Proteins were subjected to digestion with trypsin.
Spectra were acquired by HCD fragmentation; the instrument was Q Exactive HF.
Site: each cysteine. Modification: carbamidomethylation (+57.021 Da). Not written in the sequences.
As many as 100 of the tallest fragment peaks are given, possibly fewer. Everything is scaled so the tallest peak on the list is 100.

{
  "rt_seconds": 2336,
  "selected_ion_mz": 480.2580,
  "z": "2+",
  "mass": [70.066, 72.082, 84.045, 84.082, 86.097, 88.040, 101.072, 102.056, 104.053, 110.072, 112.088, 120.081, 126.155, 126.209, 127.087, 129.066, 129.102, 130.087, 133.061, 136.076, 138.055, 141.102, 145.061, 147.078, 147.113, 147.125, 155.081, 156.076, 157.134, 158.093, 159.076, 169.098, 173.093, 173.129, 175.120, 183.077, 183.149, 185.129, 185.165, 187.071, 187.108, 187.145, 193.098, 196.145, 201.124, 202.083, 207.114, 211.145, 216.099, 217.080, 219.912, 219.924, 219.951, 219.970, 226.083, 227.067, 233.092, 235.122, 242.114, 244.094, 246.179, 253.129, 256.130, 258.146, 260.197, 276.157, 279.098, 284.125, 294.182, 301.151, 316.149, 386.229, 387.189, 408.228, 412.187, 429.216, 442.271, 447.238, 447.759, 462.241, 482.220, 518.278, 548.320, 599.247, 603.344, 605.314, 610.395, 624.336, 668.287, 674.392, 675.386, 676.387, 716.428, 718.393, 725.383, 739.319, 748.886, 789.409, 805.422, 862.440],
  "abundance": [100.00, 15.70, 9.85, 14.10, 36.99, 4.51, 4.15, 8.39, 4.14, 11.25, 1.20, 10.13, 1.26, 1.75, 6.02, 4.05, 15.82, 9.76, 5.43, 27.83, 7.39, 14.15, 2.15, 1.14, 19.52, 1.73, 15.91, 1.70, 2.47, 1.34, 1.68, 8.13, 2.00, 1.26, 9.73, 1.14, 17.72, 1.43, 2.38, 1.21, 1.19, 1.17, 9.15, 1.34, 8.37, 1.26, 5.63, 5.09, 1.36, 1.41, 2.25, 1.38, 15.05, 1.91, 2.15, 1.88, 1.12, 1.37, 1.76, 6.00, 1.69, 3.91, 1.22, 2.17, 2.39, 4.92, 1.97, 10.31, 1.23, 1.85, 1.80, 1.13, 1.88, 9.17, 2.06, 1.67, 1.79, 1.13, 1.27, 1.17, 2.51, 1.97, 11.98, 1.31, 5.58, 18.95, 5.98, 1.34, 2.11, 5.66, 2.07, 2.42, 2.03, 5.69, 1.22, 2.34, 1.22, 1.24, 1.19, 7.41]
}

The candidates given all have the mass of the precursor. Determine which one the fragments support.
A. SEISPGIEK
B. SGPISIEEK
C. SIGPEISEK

The answer is SGPISIEEK, option B. Count the b and y ions that match: 3 for A, 8 for B and 5 for C.

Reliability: 0.99
Identified fragments:
70.066 imm P
86.097 imm L/I
147.113 y1
605.314 y5
129.102 y1-H2O
84.082 imm K-NH3
84.045 imm E-H2O
130.087 y1-NH3
408.228 y7 2+
102.056 imm E
718.393 y6
276.157 y2
258.146 y2-H2O
145.061 b2
518.278 y4
387.189 y3-H2O
242.114 b3